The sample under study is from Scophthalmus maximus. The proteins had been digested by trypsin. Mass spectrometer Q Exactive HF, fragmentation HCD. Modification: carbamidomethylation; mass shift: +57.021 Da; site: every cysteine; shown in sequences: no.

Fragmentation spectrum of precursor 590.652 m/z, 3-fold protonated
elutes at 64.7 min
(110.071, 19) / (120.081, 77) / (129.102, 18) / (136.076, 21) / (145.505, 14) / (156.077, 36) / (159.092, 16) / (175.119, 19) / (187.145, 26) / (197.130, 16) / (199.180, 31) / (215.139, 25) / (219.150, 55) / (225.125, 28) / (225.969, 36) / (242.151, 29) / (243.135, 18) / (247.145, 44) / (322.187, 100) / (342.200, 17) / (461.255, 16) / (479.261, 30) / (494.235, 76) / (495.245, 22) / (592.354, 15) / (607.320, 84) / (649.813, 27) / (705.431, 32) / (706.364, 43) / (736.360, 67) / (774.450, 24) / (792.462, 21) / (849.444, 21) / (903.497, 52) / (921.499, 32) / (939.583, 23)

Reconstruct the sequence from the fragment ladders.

The neutral mass of the precursor (m/z 590.652, 3+) is 1768.934 Da.

The y ions, taken from the C-terminus, build up from water plus a proton (19.018):
y1 175.119: +156.101 = R
y2 322.187: +147.068 = F
y4 494.235: +172.048 = possibly D + G (order not shown)
y5 607.320: +113.085 = L/I
y6 736.360: +129.040 = E
y7 849.444: +113.084 = L/I
Delta (MH+ - last y): 920.50 = residues not identified by this step

Take a proton (1.007) as the start and read the b series from the N-terminus:
b? 479.261: +478.254 = residues not identified by this step
b? 705.431: +226.170 = possibly L/I + L/I
b? 792.462: +87.031 = S
b? 921.499: +129.037 = E

So far the sequence reads [478.254][226.170]SELEL[172.048]FR, with masses in place of the unread parts. I and L are not distinguished.

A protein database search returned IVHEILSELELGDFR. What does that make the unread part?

478.254 Da is IVHE, whose residues add up to 478.254.
226.170 Da is IL, whose residues add up to 226.168.
172.048 Da is GD, whose residues add up to 172.048.
Whole peptide: calculated 1768.936 Da, measured 1768.934.

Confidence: 0.99
Ions assigned:
175.119	y1
322.187	y2
494.235	y4
607.320	y5
736.360	y6
849.444	y7
479.261	b4
705.431	b6
792.462	b7
921.499	b8
461.255	b8++
774.450	b7-H2O
903.497	b8-H2O
215.139	internal EI-CO
225.125	internal EI-H2O
243.135	internal EI
110.071	imm. H
120.081	imm. F